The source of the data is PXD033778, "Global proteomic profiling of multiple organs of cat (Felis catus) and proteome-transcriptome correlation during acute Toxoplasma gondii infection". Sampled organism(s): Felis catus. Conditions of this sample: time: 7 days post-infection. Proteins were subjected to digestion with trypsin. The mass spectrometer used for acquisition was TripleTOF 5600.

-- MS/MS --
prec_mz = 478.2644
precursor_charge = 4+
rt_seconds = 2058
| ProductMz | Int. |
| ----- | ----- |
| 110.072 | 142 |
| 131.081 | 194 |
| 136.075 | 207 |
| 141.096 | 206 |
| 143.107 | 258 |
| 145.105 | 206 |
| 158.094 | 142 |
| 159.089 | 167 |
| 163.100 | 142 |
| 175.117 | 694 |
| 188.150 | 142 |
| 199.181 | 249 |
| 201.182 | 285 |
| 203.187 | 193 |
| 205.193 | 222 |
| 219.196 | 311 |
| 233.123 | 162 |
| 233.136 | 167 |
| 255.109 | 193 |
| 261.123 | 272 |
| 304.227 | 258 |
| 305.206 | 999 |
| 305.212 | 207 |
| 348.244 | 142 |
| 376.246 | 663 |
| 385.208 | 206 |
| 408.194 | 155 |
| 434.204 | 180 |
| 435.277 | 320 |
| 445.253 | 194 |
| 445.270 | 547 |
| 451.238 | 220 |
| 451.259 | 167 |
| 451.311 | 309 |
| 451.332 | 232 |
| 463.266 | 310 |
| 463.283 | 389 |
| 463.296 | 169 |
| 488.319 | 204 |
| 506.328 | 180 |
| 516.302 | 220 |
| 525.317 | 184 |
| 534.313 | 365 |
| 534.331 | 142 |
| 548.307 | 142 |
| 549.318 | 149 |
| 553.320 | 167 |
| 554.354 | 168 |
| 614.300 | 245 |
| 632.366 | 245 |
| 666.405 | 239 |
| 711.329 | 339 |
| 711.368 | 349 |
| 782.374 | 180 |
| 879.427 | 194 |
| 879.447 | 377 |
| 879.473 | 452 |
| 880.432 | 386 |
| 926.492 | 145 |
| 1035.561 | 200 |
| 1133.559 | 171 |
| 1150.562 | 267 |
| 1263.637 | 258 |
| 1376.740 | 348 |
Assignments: y1 +R at 175.117; y3 +FE at 451.238; y4 +Y at 614.300; y5 +P at 711.329; y6 +A at 782.374; y7 +P at 879.427; y9 +DR at 1150.562; y10 +I at 1263.637; y11 +L at 1376.740; b1 +[+304.2054]-A at 376.246; b2 +S at 463.283; b3 +A at 534.313; b7++ at 516.302; y1-NH3 at 158.094; y3-NH3 at 434.204; y9-NH3 at 1133.559; b2-H2O at 445.270; a2 at 435.277; a3 at 506.328; immonium Y at 136.075; intact tag at 305.212
Assignment: [+304.2054]-ASALIDRPAPYFER (99%)
Calculated monoisotopic mass: 1909.0365 Da | Precursor mass error: -4.2 ppm | Bonds covered: 11 of 13 | From protein: FERM domain-containing protein (EPB41L3, A0ABI7W948) | Location: 442-455 | Measured neutral mass: 1909.028 Da | Order not fixed by the main ion series: D6-R7, F12-E13